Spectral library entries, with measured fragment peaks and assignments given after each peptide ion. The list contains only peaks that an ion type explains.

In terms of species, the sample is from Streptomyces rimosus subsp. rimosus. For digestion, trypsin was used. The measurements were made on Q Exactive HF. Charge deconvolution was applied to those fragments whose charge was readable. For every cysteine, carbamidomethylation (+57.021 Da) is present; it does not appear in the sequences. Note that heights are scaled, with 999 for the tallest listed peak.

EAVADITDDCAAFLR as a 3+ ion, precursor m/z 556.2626
{120.081, 999} [F immonium]
{158.093, 186} [y1-NH3]
{175.120, 981} [y1]
{201.088, 286} [b2]
{282.144, 357} [b3-H2O]
{286.140, 218} [int. VAD]
{288.203, 180} [y2]
{435.274, 402} [y3]
{468.210, 222} [b5-H2O]
{486.215, 165} [b5]
{506.310, 876} [y4]
{577.348, 540} [y5]
{737.380, 321} [y6]
{852.412, 212} [y7]
{967.432, 250} [y8]
Confidence: 99%

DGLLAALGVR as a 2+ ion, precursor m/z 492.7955
{72.082, 169} [V immonium]
{86.097, 999} [L/I immonium]
{158.093, 41} [y1-NH3]
{173.056, 42} [b2]
{175.120, 249} [y1]
{185.129, 36} [int. LA]
{242.150, 21} [int. ALG]
{257.159, 22} [y2-NH3]
{258.145, 70} [a3]
{286.140, 159} [b3]
{331.212, 58} [y3]
{427.263, 31} [y4-NH3]
{444.290, 32} [y4]
{515.331, 113} [y5]
{586.368, 332} [y6]
{699.452, 219} [y7]
Confidence: 99%

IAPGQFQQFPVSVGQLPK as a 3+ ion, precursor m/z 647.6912
{147.113, 61} [y1]
{155.082, 59} [int. PG]
{157.134, 210} [a2]
{169.134, 284} [int. PV-CO]
{185.129, 168} [b2]
{186.088, 77} [int. GQ]
{187.107, 74} [int. VS]
{197.129, 133} [int. PV]
{226.155, 54} [y2-H2O]
{244.166, 311} [y2]
{257.124, 52} [int. QQ]
{276.135, 80} [int. QF]
{283.141, 267} [int. PGQ]
{285.158, 55} [int. VGQ]
{354.178, 67} [int. APGQ]
{357.251, 75} [y3]
{372.189, 82} [int. SVGQ]
{404.193, 64} [int. QFQ]
{430.210, 179} [int. PGQF]
{450.235, 50} [b5-NH3]
{467.263, 112} [b5]
{542.334, 227} [y5]
{558.269, 203} [int. PGQFQ]
{568.312, 105} [int. PVSVGQ]
{614.326, 49} [b6]
{641.400, 89} [y6]
{686.326, 388} [int. PGQFQQ]
{728.432, 770} [y7]
{742.390, 69} [b7]
{827.502, 187} [y8]
{870.450, 205} [b8]
{924.555, 999} [y9]
{1017.525, 122} [b9]
{1071.615, 103} [y10]
Confidence: 99%